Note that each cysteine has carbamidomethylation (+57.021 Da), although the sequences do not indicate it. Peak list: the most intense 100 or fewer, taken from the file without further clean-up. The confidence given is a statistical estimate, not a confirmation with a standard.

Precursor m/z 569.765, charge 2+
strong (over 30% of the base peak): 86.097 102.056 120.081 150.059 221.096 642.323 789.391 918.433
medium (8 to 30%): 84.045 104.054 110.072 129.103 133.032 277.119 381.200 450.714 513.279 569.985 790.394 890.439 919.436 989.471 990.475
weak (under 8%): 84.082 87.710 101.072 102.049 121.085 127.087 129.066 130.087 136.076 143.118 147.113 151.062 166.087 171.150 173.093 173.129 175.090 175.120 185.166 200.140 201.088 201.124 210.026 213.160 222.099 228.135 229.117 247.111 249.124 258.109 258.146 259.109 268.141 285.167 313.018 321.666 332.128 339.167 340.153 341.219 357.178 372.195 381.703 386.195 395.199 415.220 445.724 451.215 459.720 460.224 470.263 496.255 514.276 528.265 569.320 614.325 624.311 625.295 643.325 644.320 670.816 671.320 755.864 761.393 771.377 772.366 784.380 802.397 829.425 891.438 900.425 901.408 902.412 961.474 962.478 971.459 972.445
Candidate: QRIDEFEAM, very strong
PTMs: none
Elemental formula: C48H75N13O17S
Monoisotopic mass: 1137.5125 Da
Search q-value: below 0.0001
Neutral mass: 1137.515 Da
Order not shown by the fragments: Q1-R2, I3-D4
Fragment ions:
* 84.045 = E-H2O immonium
* 86.097 = L/I immonium
* 101.072 = a1
* 102.056 = E immonium
* 104.054 = M immonium
* 120.081 = F immonium
* 121.085 = F immonium isotope
* 150.059 = y1
* 151.062 = y1 isotope
* 173.093 = internal EA-CO
* 201.088 = internal EA
* 201.124 = internal ID-CO
* 221.096 = y2
* 222.099 = y2 isotope
* 229.117 = internal ID
* 249.124 = internal EF-CO
* 259.109 = internal EF-H2O
* 268.141 = b2-NH3
* 277.119 = internal EF
* 285.167 = b2
* 321.666 = b5++
* 332.128 = y3-H2O
* 386.195 = b6-H2O++
* 395.199 = b6++
* 450.714 = b7-H2O++
* 451.215 = b7-H2O++ isotope
* 459.720 = b7++
* 460.224 = b7++ isotope
* 496.255 = b4-NH3
* 513.279 = b4
* 614.325 = a5
* 624.311 = b5-H2O
* 625.295 = b5-NH3
* 642.323 = b5
* 643.325 = b5 isotope
* 761.393 = a6
* 771.377 = b6-H2O
* 772.366 = b6-NH3
* 789.391 = b6
* 790.394 = b6 isotope
* 890.439 = a7
* 891.438 = a7 isotope
* 900.425 = b7-H2O
* 901.408 = b7-NH3
* 902.412 = b7-NH3 isotope
* 918.433 = b7
* 919.436 = b7 isotope
* 961.474 = a8
* 962.478 = a8 isotope
* 971.459 = b8-H2O
* 972.445 = b8-NH3
* 989.471 = b8
* 990.475 = b8 isotope

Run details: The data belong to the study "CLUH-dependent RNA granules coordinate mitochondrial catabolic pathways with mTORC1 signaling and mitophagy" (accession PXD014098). Sample species: Mus musculus. Sample conditions: material: primary hepatocytes; genotype: liver-specific Cluh knockout. Digestion protease: trypsin. The fragmentation method was HCD, and the measurements were made on Q Exactive.